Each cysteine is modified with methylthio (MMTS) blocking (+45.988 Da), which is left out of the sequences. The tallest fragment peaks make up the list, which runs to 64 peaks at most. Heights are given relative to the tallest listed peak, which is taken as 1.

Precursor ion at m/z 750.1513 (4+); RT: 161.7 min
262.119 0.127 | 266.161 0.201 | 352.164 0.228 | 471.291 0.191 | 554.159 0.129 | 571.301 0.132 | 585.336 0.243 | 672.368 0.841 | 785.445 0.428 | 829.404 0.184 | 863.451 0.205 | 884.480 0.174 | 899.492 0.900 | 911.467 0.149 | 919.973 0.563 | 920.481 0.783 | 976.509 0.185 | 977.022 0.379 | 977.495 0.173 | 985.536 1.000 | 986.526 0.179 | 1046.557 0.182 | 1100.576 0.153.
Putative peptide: KLQSNVVDILFHNSENLFNLSSLTHK
Probability: 0.90
Runners-up: none
Mass error: +1.4 ppm; Intensity explained: 62%; Backbone bonds with an ion: 7 of 25; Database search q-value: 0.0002; Protein match: Protein transport protein SEC39 (SEC39, Q12745); Position in protein: 272-297; Observed mass: 2996.576 Da; Order not fixed by the main ion series: K1-D8, I9-N16, S22-K26
What each peak is:
262.119 0.127 = internal FN | 266.161 0.201 = y2-H2O | 352.164 0.228 = none | 471.291 0.191 = none | 554.159 0.129 = none | 571.301 0.132 = none | 585.336 0.243 = y5 | 672.368 0.841 = y6 | 785.445 0.428 = y7 | 829.404 0.184 = none | 863.451 0.205 = none | 884.480 0.174 = b8 | 899.492 0.900 = y8 | 911.467 0.149 = b16-NH3++ | 919.973 0.563 = b16++ | 920.481 0.783 = b16++ 13C | 976.509 0.185 = b17++ | 977.022 0.379 = none | 977.495 0.173 = none | 985.536 1.000 = none | 986.526 0.179 = none | 1046.557 0.182 = y9 | 1100.576 0.153 = none.

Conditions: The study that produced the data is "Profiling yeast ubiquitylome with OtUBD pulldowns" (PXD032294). Taxonomy: Saccharomyces cerevisiae. Sample conditions: material: whole cell lysate, affinity pulldown eluate; medium: YPD; time: mid-exponential phase. The peptides come from proteins digested with trypsin. The spectra were recorded on Q Exactive.